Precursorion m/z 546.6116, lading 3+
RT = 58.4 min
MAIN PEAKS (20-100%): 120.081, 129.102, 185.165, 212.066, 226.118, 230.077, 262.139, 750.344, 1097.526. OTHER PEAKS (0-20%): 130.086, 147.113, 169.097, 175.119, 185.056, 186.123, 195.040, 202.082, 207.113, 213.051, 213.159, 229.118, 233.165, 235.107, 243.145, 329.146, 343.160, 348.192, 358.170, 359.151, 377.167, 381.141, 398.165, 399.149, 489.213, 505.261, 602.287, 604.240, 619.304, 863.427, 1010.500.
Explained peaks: 147.113: y1+ +K, 262.139: y2+ +D, 377.167: y3+ +D, 505.261: y4+ +K, 619.304: y5+ +N, 750.344: y6+ +M, 863.427: y7+ +I, 1010.500: y8+ +F, 1097.526: y9+ +S, 213.159: b2+ +VL, 129.102: y1-H2O+, 130.086: y1-NH3+, 359.151: y3-H2O+, 185.165: a2+, 202.082: DN-CO internal, 207.113: SF-CO internal, 229.118: LD internal, 230.077: DN internal, 235.107: SF internal, 243.145: NK internal, 329.146: DNV internal, 343.160: LDN internal, 348.192: SFI internal, 358.170: NKD internal, 489.213: MNKD internal, 120.081: immonium F
Possible peptides:
1. VLDNVSFIMNKDDK [99%]
Modified residues: none
Molecular formula: C71H116N18O24S
Precursor mass error: -0.1 ppm
Intensity explained: 78%
Bond coverage: 10 of 13
From protein: ABC transporter family protein (BG04_4584, A0A0B6AFS4)
Location: 334-347
Species: Priestia megaterium
Measured neutral mass: 1636.813 Da
Order taken from the database: V1-L2, D3-V5

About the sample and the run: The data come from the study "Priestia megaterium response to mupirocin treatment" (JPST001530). Sample source (organism): Priestia megaterium NBRC 15308 = ATCC 14581. Sample conditions: strain: NBRC 15308 (ATCC 14581). Protein digestion was performed with trypsin. Acquisition instrument: Q Exactive.